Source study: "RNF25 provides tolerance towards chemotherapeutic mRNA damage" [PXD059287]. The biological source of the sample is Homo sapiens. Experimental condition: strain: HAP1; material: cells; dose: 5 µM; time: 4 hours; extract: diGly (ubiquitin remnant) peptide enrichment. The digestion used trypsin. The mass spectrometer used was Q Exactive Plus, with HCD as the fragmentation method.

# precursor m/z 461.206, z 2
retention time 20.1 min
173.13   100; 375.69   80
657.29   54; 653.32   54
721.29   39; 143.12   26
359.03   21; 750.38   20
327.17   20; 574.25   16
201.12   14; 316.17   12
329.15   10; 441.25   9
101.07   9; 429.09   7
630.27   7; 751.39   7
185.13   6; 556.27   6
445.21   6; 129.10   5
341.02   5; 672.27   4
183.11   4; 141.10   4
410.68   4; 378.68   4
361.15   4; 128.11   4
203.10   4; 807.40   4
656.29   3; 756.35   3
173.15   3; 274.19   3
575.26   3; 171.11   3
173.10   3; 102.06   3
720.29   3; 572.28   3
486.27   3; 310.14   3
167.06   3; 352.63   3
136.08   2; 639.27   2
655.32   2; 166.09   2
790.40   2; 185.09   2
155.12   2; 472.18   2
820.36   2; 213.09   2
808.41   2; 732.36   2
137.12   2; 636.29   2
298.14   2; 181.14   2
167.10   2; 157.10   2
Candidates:
* TVM(ox)EEMR(+10) 0.99
PTMs: oxidation on M3 and a heavy SILAC label on R7 | Formula: C29[13C]6H62N6[15N]4O14S2 | Theoretical neutral mass: 920.3971 Da | Matched intensity: 44% | Bonds covered: 6 of 6 | From protein: Cysteine--tRNA ligase, cytoplasmic (CARS1, P49589) | Position in protein: 513-519 | Species: Homo sapiens | Order not fixed by the main ion series: none
Fragment assignments:
173.13   100 [a2]; 375.69   80 [?]
657.29   54 [y5-CH4SO]; 653.32   54 [?]
721.29   39 [y5]; 143.12   26 [?]
359.03   21 [?]; 750.38   20 [?]
327.17   20 [?]; 574.25   16 [y4]
201.12   14 [b2]; 316.17   12 [y2]
329.15   10 [y5-CH4SO²⁺]; 441.25   9 [?]
101.07   9 [?]; 429.09   7 [?]
630.27   7 [?]; 751.39   7 [?]
185.13   6 [y1]; 556.27   6 [?]
445.21   6 [y3]; 129.10   5 [?]
341.02   5 [?]; 672.27   4 [?]
183.11   4 [b2-H2O]; 141.10   4 [?]
410.68   4 [y6²⁺]; 378.68   4 [y6-CH4SO²⁺]
361.15   4 [y5²⁺]; 128.11   4 [?]
203.10   4 [?]; 807.40   4 [?]
656.29   3 [?]; 756.35   3 [y6-CH4SO]
173.15   3 [?]; 274.19   3 [?]
575.26   3 [?]; 171.11   3 [?]
173.10   3 [?]; 102.06   3 [imm(E)]
720.29   3 [?]; 572.28   3 [?]
486.27   3 [?]; 310.14   3 [?]
167.06   3 [?]; 352.63   3 [y5-NH3²⁺]
136.08   2 [?]; 639.27   2 [?]
655.32   2 [?]; 166.09   2 [?]
790.40   2 [?]; 185.09   2 [?]
155.12   2 [?]; 472.18   2 [?]
820.36   2 [y6]; 213.09   2 [?]
808.41   2 [?]; 732.36   2 [?]
137.12   2 [?]; 636.29   2 [?]
298.14   2 [?]; 181.14   2 [?]
167.10   2 [?]; 157.10   2 [?]